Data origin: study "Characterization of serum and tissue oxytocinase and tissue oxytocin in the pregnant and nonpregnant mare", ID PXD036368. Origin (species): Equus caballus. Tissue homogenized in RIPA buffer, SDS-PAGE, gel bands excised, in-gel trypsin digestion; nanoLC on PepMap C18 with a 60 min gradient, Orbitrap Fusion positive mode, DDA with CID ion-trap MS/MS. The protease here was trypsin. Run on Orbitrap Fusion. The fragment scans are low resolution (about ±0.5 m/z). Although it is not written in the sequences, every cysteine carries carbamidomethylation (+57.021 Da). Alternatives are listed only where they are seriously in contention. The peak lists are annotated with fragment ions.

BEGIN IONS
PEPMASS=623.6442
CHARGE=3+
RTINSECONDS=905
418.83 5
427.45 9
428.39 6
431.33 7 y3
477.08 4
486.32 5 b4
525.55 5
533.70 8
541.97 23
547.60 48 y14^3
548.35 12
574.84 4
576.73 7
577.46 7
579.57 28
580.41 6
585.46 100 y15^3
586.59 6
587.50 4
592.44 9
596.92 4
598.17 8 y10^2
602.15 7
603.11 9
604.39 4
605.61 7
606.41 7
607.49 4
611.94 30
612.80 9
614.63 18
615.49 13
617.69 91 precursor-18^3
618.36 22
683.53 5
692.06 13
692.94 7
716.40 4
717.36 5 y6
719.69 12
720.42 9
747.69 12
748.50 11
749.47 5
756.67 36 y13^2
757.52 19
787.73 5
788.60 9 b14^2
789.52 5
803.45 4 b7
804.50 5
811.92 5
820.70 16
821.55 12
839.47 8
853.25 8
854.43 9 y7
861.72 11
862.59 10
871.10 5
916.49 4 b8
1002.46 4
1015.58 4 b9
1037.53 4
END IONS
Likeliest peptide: DLKETSEIVHN[+0.9840]GNHFK
Match confidence: 75%
Could also be: DLKETSEIVHNGN[+0.9840]HFK (prob. 20%)
Protein match: Fatty acid-binding protein, liver (FABP1, F6UL59); Location: 34-49; Precursor neutral mass: 1867.911 Da